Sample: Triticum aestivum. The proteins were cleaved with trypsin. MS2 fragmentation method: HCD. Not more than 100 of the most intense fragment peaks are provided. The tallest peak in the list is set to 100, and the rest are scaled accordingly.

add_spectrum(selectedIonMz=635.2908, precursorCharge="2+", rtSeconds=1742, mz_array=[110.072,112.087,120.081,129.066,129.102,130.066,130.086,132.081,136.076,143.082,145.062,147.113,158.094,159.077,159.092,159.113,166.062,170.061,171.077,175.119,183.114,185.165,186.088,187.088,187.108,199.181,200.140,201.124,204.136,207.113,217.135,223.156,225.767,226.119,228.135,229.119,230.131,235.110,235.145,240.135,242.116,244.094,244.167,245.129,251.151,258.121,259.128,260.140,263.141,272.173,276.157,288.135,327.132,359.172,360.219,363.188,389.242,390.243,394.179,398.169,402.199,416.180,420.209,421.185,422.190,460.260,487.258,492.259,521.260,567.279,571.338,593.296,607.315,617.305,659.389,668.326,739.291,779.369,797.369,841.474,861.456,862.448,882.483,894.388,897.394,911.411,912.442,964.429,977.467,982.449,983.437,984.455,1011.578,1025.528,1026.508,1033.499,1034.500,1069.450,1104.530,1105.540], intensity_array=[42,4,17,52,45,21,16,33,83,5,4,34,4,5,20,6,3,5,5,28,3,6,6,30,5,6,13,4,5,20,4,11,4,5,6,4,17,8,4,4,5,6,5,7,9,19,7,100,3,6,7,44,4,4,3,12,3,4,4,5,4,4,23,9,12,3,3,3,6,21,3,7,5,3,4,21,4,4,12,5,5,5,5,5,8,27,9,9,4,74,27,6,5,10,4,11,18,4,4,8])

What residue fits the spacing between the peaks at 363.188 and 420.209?
gap=57.021; residue=glycine (G); residue mass=57.021

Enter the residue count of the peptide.
Length: 11 residues.

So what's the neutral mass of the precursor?
The calculation (m/z − 1.00728) × 2 returns 1268.567 Da.

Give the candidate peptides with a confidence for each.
{"TWANETFGSEK": "secure, 99%"}

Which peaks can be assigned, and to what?
147.113 → y1
276.157 → y2
363.188 → y3
420.209 → y4
567.279 → y5
668.326 → y6
797.369 → y7
911.411 → y8
982.449 → y9
288.135 → b2
359.172 → b3
129.102 → y1-H2O
130.086 → y1-NH3
259.128 → y2-NH3
402.199 → y4-H2O
894.388 → y8-NH3
260.140 → a2
416.180 → internal ANET
120.081 → imm F
159.092 → imm W

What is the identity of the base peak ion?
m/z 260.140 represents a2, namely the first 2 residues (TW), charge 1+, minus CO.